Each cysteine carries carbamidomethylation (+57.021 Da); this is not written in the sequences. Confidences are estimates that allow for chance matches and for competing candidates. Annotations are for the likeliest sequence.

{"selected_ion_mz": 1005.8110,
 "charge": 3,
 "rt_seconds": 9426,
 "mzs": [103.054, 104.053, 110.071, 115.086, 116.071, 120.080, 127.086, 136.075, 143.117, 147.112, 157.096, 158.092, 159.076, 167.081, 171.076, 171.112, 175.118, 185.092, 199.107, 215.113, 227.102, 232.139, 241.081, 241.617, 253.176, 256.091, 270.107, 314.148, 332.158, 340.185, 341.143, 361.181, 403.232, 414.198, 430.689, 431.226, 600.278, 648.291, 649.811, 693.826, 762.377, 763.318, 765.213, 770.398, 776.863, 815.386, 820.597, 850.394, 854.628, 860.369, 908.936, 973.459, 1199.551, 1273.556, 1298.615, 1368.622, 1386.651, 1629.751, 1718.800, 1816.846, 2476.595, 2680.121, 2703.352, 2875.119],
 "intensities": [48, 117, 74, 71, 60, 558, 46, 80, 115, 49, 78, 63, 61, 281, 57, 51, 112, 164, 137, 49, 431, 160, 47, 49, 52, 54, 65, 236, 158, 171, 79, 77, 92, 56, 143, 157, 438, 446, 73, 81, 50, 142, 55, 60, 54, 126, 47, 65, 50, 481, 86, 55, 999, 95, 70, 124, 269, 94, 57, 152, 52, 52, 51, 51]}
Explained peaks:
104.053	immonium M
120.080	immonium F
143.117	a2
157.096	internal PS-28
158.092	y1-17
159.076	internal GT
167.081	internal PS-18
171.112	b2
175.118	y1
185.092	internal PS
199.107	internal PE-28
215.113	y2-17
227.102	internal PE
232.139	y2
270.107	internal PN[Deamidated]G
314.148	internal PSF-18
332.158	internal PSF
340.185	internal PEL
341.143	internal PEN
361.181	y3
414.198	b5
430.689	y8(2+)
431.226	internal PSFV
600.278	y11(2+)
648.291	y6
649.811	y12(2+)
763.318	y7
815.386	y15(2+)
860.369	y8
973.459	y9
1199.551	y11
1273.556	b13
1298.615	y12
1386.651	b14
Best candidate: GLEGGPENSTISMLPSFVPELPN[Deamidated]GTEEGR
Probability: 90%
Formula: C129H203N33O48S
Calculated mass: 3014.4179 Da
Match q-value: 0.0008
Organism: Brugia malayi

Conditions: organism=Brugia malayi. Recorded for this sample: material: whole worms; time: adult male; treatment: PNGase F deglycosylation in 18O water; extract: total tryptic peptides (no enrichment). The protein sample was treated with trypsin for digestion. Spectrometer: Q Exactive.